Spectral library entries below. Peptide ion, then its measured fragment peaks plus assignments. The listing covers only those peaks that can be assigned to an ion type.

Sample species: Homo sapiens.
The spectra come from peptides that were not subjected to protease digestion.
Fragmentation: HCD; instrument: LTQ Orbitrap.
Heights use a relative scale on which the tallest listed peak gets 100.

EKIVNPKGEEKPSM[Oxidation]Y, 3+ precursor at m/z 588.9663
136.075/41.22 imm Y
182.080/15.55 y1+
240.133/100.00 b2-H2O+
329.115/13.08 y2+
353.217/33.20 b3-H2O+
371.227/19.25 b3+
452.284/20.25 b4-H2O+
513.197/30.41 y4+
559.276/19.14 y10-CH4SO++
582.960/74.34 p-H2O+++
591.277/56.78 y10++
616.298/13.90 y11-CH4SO++
648.297/29.09 y11++
665.832/14.99 y12-CH4SO++
669.355/14.92 PKGEEK internal
697.831/51.16 y12++
722.376/43.38 y13-CH4SO++
754.372/72.47 y13++
892.400/21.59 y8-CH4SO+
956.399/66.12 y8+
1181.542/16.89 y10+
Estimated probability: 0.99

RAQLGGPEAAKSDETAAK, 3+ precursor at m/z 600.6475
129.102/100.00 y1-H2O+
130.085/7.80 y1-NH3+
147.112/12.50 y1+
200.138/12.27 y2-H2O+
218.148/10.05 y2+
405.214/13.74 b8++
469.281/7.41 b4+
583.326/28.37 b6+
641.326/8.94 b13++
721.333/39.59 y7+
809.426/22.37 b8+
849.422/11.93 y8+
880.454/14.13 b9+
920.460/10.83 y9+
923.494/8.17 a10+
951.490/15.80 b10+
Estimated probability: 0.99

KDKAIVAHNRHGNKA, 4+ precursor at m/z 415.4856
110.071/26.00 imm H
226.118/24.50 b2-H2O+
244.128/21.79 b2+
311.829/18.15 y8+++
315.165/18.70 y3-NH3+
398.711/16.50 y7++
411.228/25.77 p-NH3++++
411.478/26.29 p-NH3++++ iso1
425.250/15.01 b4-H2O+
426.232/16.41 b4-NH3+
458.729/32.24 y8-NH3++
467.240/87.99 y8++
494.247/28.95 y9-NH3++
502.759/100.00 y9++
543.781/17.95 y10-NH3++
552.294/62.59 y10++
600.327/18.09 y11-NH3++
608.836/33.48 y11++
644.354/41.94 y12++
796.416/28.05 y7+
Estimated probability: 0.99